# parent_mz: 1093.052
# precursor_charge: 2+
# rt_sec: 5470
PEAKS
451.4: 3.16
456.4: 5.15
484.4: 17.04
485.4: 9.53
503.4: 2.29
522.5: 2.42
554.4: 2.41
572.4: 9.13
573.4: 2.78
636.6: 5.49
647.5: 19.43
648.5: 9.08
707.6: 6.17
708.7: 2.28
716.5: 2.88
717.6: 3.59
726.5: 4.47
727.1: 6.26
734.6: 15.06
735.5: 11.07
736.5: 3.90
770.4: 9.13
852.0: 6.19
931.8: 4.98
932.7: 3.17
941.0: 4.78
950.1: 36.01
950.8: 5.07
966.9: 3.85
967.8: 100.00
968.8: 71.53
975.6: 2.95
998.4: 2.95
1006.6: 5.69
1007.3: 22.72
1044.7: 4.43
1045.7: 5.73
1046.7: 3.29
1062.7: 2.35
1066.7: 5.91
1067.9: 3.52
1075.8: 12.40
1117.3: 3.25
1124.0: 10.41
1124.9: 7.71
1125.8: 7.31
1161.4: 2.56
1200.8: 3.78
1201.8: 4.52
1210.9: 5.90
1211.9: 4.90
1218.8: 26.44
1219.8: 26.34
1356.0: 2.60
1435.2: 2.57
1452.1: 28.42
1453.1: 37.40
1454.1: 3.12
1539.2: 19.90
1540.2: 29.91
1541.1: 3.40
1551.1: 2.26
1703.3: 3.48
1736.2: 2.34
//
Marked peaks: 451.4: y1+, 522.5: y2+, 636.6: y3+, 707.6: y4+, 967.8: y6+, 1066.7: y7+, 1124.0: y8+, 1210.9: y9+, 1452.1: y12+, 1539.2: y13+, 770.4: y13++, 1006.6: y17++, 484.4: b4+, 647.5: b5+, 734.6: b6+, 975.6: b9+, 1062.7: b10+, 1218.8: b12+, 716.5: b6-H2O+, 1044.7: b10-H2O+, 1045.7: b10-NH3+, 1200.8: b12-H2O+, 1201.8: b12-NH3+, 456.4: a4+, 648.5: b5+ isotope, 708.7: y4+ isotope, 968.8: y6+ isotope, 1046.7: b10-NH3+ isotope, 1067.9: y7+ isotope, 1124.9: y8+ isotope, 1211.9: y9+ isotope
Possible sequences:
1. (+42.01)-MNPVYSPGSSGVPYANAK(+304.21) | secure
PTMs: acetylation on the N-terminus and a TMTpro tag on K18
Formula: C91[13C]7H150N22[15N]2O30S
Share of listed intensity explained: 59%
From protein: Myelin-associated neurite-outgrowth inhibitor (FAM168B, A1KXE4)
Protein's organism: Homo sapiens

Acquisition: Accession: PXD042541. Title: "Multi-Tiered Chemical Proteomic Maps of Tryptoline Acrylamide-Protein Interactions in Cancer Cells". The sample was taken from Homo sapiens. Recorded for this sample: strain: Ramos; material: cells. Proteins were digested with trypsin. Fragmentation | CID. The fragment scans are low resolution (about ±0.5 m/z).